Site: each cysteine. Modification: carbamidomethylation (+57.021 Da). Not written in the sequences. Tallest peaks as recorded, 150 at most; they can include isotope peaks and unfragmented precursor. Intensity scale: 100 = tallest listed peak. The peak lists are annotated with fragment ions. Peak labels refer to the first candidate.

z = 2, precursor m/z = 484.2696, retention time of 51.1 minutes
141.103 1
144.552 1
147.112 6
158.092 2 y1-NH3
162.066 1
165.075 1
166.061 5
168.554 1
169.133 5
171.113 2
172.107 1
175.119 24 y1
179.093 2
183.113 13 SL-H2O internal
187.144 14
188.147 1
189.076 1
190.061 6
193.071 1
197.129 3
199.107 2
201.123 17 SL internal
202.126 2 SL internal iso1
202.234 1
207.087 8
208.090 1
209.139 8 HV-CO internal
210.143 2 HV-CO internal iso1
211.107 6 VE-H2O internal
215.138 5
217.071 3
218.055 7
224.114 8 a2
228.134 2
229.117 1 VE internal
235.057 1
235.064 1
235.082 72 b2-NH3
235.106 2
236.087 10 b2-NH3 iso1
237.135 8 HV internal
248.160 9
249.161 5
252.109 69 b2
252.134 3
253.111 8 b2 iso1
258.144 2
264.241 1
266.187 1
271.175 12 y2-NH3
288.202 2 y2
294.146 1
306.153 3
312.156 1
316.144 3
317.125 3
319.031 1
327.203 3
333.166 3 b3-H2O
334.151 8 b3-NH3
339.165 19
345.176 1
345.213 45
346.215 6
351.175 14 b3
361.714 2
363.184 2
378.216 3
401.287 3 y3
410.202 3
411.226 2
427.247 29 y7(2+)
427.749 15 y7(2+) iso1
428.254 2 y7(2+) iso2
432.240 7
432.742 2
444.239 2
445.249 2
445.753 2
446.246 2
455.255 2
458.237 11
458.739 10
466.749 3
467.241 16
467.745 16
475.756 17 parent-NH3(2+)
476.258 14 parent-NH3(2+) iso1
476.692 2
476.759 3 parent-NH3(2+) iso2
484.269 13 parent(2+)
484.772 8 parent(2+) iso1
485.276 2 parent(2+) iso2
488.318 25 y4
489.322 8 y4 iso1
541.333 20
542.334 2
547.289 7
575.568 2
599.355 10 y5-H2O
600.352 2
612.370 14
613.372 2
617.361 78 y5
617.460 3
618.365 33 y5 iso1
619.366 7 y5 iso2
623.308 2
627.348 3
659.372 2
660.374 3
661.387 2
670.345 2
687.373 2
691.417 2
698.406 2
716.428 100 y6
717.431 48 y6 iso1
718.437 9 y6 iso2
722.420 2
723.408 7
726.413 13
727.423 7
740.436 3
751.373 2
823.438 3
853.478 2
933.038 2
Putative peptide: NHVESLLR
Probability: 99%
Other possibilities: nothing close
Modifications: none | Calculated monoisotopic mass: 966.5247 Da | Share of listed intensity explained: 64% | Backbone bonds with an ion: 7 of 7 | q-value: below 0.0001 | Source protein: ABC transporter substrate-binding protein (B9G79_02405, A0A1Z3N540) | Organism: Bdellovibrio bacteriovorus | Observed mass: 966.525 Da

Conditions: Sample details: organism: Bdellovibrio bacteriovorus; material: cells; extract: whole cell extract; method: Q Exactive, HCD, 120 min gradient. Proteolysis was carried out with trypsin. The technique used to fragment the peptides was HCD.